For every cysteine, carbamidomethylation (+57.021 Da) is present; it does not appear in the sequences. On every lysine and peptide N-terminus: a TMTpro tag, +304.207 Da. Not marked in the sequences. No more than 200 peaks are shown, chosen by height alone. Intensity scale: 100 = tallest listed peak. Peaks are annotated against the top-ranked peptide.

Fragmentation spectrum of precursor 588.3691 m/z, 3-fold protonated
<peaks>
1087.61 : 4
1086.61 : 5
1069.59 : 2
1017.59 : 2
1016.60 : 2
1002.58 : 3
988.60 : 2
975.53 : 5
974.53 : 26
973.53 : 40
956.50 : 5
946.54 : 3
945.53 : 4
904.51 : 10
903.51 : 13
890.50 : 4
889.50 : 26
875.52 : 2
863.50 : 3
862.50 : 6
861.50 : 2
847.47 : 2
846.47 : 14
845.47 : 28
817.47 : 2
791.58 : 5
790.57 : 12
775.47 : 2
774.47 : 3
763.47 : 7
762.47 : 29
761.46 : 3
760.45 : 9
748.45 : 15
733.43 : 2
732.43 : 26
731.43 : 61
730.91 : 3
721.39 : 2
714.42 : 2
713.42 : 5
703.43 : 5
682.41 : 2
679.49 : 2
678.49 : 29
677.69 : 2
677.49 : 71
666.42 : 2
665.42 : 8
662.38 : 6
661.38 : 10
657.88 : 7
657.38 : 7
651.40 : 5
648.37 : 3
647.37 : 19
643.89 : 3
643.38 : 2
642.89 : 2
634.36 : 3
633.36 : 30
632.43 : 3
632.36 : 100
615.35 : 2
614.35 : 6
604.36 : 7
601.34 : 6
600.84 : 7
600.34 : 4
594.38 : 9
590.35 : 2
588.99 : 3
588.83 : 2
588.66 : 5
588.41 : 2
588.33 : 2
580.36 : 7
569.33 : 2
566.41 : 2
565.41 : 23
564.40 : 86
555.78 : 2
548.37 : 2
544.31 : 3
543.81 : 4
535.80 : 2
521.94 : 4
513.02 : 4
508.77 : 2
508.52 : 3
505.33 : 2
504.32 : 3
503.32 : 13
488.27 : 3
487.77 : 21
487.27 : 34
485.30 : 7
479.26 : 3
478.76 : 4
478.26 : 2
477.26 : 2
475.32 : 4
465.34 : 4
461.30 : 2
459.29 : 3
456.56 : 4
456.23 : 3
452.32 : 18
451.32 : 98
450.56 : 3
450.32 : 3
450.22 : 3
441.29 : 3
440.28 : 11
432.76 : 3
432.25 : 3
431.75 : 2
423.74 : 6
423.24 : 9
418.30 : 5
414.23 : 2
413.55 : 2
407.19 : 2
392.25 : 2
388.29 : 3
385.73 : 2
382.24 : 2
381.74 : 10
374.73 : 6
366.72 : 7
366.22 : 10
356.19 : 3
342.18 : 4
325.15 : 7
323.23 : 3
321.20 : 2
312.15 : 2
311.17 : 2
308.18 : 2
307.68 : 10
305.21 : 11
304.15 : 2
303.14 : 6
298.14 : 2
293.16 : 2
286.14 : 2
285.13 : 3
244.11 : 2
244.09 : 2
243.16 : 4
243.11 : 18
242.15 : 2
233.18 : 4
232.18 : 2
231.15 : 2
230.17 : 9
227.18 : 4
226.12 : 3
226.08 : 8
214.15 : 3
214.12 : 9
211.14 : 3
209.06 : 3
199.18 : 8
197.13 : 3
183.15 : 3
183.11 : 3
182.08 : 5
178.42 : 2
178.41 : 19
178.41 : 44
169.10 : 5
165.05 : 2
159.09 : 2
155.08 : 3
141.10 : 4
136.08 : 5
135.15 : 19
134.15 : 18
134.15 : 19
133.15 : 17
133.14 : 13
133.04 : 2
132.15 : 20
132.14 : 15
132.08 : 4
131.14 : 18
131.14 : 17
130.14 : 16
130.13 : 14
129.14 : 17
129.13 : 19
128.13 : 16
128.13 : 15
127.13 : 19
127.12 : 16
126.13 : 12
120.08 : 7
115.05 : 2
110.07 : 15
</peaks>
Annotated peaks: [(451.32, "y1 +K"), (564.40, "y2 +I"), (677.49, "y3 +L"), (790.57, "y4 +I"), (503.32, "b2 +PT"), (632.36, "b3 +E"), (731.43, "b4 +V"), (845.47, "b5 +N"), (973.53, "b6 +Q"), (1086.61, "b7 +I"), (485.30, "b2-H2O"), (614.35, "b3-H2O"), (713.42, "b4-H2O"), (956.50, "b6-NH3"), (1069.59, "b7-NH3"), (475.32, "a2"), (604.36, "a3"), (703.43, "a4"), (817.47, "a5"), (945.53, "a6"), (199.18, "IL-CO internal"), (214.12, "VN internal"), (214.15, "QI-CO internal"), (227.18, "IL internal"), (242.15, "QI internal"), (243.11, "NQ internal"), (342.18, "VNQ internal"), (356.19, "NQI internal"), (305.21, "whole tag"), (126.13, "reporter"), (127.12, "reporter"), (127.13, "reporter"), (128.13, "reporter"), (128.13, "reporter"), (129.13, "reporter"), (129.14, "reporter"), (130.13, "reporter"), (130.14, "reporter"), (131.14, "reporter"), (131.14, "reporter"), (132.14, "reporter"), (132.15, "reporter"), (133.14, "reporter"), (133.15, "reporter"), (134.15, "reporter"), (134.15, "reporter"), (135.15, "reporter"), (244.11, "NQ internal isotope"), (452.32, "y1 isotope"), (504.32, "b2 isotope"), (565.41, "y2 isotope"), (566.41, "y2 2nd isotope"), (615.35, "b3-H2O isotope"), (633.36, "b3 isotope"), (634.36, "b3 2nd isotope"), (678.49, "y3 isotope"), (679.49, "y3 2nd isotope"), (714.42, "b4-H2O isotope"), (732.43, "b4 isotope"), (733.43, "b4 2nd isotope"), (791.58, "y4 isotope"), (846.47, "b5 isotope"), (847.47, "b5 2nd isotope"), (946.54, "a6 isotope"), (974.53, "b6 isotope"), (975.53, "b6 2nd isotope"), (1087.61, "b7 isotope")]
Shortlist: {"PTEVNQILIK": "99%"}
Intensity explained: 61%; Bonds covered: 8 of 9; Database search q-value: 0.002; Source protein: Bifunctional epoxide hydrolase 2 (EPHX2, P34913); Location: 531-540; Taxon: Homo sapiens

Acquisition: Organism(s): Homo sapiens. Sample details: strain: HCT116; material: cell lysate; extract: soluble fraction after 48-58 °C heat gradient; multiplexed treatments: water control, O-acetyl-ADP-ribose, ADP-ribose, nicotinamide, NAD, AMP (1 mM each). Protease used: trypsin. Mass spectrometer: Orbitrap Fusion Lumos. Fragmentation method: HCD.